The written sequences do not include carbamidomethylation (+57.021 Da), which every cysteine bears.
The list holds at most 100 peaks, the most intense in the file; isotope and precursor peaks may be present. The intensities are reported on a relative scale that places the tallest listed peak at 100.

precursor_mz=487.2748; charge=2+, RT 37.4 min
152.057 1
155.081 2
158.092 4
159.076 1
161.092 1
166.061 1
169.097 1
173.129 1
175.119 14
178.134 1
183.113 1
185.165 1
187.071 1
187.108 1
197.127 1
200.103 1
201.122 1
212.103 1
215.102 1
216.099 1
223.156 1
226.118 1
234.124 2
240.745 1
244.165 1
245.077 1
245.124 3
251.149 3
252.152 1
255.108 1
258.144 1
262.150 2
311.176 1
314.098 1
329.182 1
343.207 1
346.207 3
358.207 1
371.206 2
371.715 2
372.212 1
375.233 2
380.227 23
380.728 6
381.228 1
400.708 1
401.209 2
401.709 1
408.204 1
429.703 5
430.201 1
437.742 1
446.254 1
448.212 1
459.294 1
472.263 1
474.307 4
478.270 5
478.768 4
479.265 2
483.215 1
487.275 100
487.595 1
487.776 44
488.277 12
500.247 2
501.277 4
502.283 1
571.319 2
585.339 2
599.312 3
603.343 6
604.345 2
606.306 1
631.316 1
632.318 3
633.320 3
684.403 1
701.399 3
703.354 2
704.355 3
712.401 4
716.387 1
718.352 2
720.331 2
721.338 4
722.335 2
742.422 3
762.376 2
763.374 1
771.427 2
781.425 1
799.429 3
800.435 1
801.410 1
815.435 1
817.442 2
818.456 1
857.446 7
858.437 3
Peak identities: 487.28 -> prec^2; 487.78 -> prec^2 M+1; 380.23 -> y6^2; 175.12 -> y1; 488.28 -> prec^2 M+2; 857.45 -> y7-NH3; 380.73 -> y6^2 M+1; 603.34 -> y5; 478.27 -> prec-H2O^2; 478.77 -> prec-H2O^2 M+1; 474.31 -> y4; 712.40 -> b6; 158.09 -> y1-NH3; 799.43 -> b7; 245.12 -> y2-NH3; 599.31 -> b5; 742.42 -> y6-NH3; 371.21 -> b3; 479.27 -> prec-H2O^2 M+2; 371.72 -> y6-NH3^2; 375.23 -> y3; 500.25 -> b4; 571.32 -> a5; 262.15 -> y2; 604.35 -> y5 M+1; 585.34 -> y5-H2O; 187.11 -> a2; 483.22 -> b4-NH3; 684.40 -> a6; 437.74 -> y7^2; 215.10 -> b2; 800.44 -> b7 M+1; 781.43 -> b7-H2O; 201.12 -> int. LS; 183.11 -> int. LS-H2O; 372.21 -> b3 M+1; 343.21 -> a3; 358.21 -> y3-NH3; 381.23 -> y6^2 M+2; 173.13 -> int. LS-CO
Leading candidate: VDREVLSR - 99%
Modified residues: none
Theoretical neutral mass: 972.5352 Da
Error: -0.2 ppm
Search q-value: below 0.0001
Protein: DNA polymerase I (polA, Q5LLS7)
Protein positions: 551-558
Species: Ruegeria pomeroyi
Order taken from the database: none

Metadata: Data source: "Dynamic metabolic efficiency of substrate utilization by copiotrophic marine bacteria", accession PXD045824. Organisms in this study: Alteromonas macleodii and Ruegeria pomeroyi DSS-3. The protein sample was treated with trypsin for digestion. For these measurements the instrument was Orbitrap Fusion.